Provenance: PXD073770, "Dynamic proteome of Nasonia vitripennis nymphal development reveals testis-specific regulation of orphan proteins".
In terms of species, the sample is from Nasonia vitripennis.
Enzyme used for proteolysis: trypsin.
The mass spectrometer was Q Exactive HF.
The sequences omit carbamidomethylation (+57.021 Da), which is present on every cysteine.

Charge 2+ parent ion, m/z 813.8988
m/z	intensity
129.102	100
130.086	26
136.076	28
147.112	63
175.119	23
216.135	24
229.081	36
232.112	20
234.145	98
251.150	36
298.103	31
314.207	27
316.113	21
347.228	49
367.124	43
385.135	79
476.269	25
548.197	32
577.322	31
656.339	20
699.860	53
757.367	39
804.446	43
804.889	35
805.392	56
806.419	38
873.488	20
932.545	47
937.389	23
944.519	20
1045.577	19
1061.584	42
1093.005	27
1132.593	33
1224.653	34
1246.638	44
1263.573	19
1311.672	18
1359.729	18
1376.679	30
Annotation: y1 (147.112) | y2 (234.145) | y3 (347.228) | y4 (476.269) | y5 (577.322) | y7 (804.446) | y8 (932.545) | y9 (1061.584) | y10 (1224.653) | y11 (1311.672) | y11²⁺ (656.339) | y12²⁺ (699.860) | y13²⁺ (757.367) | b2 (229.081) | b3 (316.113) | b8 (937.389) | y1-H2O (129.102) | y1-NH3 (130.086) | y2-H2O (216.135) | b3-H2O (298.103) | b4-H2O (385.135) | b5-H2O (548.197) | parent-H2O²⁺ (804.889) | parent-NH3²⁺ (805.392) | immonium Y (136.076)
Shortlist:
#1 [Acetyl]-ADSSYEKNLTELSK (0.99)
Mods: acetylation on the N-terminus
Calculated monoisotopic mass: 1625.7784 Da
Precursor error: +2.8 ppm
Intensity explained: 72%
Bond coverage: 13 of 13
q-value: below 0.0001
Protein: SAP domain-containing protein (100114158, A0A7M7G652)
Position in protein: 2-15